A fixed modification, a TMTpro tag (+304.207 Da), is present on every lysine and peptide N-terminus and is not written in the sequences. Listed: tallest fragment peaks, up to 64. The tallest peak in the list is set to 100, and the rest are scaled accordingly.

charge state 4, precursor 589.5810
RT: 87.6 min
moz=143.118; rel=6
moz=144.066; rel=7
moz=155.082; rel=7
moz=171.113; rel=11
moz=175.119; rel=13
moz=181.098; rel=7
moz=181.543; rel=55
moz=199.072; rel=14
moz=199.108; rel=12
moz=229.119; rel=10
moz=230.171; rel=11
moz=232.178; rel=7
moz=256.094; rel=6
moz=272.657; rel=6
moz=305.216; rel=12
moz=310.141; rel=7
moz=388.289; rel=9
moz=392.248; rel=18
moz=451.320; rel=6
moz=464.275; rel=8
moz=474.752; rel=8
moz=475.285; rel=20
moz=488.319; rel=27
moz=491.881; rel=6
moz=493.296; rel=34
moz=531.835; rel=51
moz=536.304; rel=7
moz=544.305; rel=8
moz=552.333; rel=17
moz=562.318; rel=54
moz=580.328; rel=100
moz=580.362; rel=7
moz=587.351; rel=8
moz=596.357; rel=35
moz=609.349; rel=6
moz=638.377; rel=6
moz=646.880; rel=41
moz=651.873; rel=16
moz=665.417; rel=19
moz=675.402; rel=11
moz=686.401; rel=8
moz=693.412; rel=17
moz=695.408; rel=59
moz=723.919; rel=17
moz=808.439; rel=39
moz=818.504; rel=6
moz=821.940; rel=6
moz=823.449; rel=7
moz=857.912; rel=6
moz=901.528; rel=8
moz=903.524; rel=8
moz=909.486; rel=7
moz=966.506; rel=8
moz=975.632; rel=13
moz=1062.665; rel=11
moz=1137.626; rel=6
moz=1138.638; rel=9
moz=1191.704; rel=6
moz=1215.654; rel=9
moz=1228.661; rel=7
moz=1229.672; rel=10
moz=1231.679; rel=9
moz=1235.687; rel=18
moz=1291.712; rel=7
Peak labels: 175.119 y1, 975.632 y6, 488.319 y6^2+, 1062.665 y7, 531.835 y7^2+, 1191.704 y8, 596.357 y8^2+, 646.880 y9^2+, 695.408 y10^2+, 723.919 y11^2+, 392.248 b1, 493.296 b2, 580.328 b3, 693.412 b4, 808.439 b5, 909.486 b6, 966.506 b7, 587.351 y8-H2O^2+, 686.401 y10-H2O^2+, 823.449 y13-NH3^2+, 475.285 b2-H2O, 562.318 b3-H2O, 675.402 b4-H2O, 552.333 a3, 665.417 a4, 155.082 GP internal, 171.113 PT-CO internal, 181.098 PT-H2O internal, 199.108 PT internal, 229.119 ID internal, 305.216 whole tag
Rank 1: STSIDTGPTESPASLKR - 99%
Modifications: only the fixed ones | Elemental formula: C88[13C]14H173N23[15N]4O35 | Theoretical neutral mass: 2354.2938 Da | Precursor mass error: +0.4 ppm | Explained intensity: 69% | Species: Mus musculus | Residues whose order the peaks leave open: P12-K16

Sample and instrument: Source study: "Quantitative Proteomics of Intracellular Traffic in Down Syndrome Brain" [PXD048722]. organism=Mus musculus. The sample: strain: Ts65Dn x B6C3F1 offspring; material: cerebral cortex synaptic fraction; extract: Triton-insoluble synaptic fraction. Digestion enzyme: trypsin. The spectra were recorded on Orbitrap Fusion.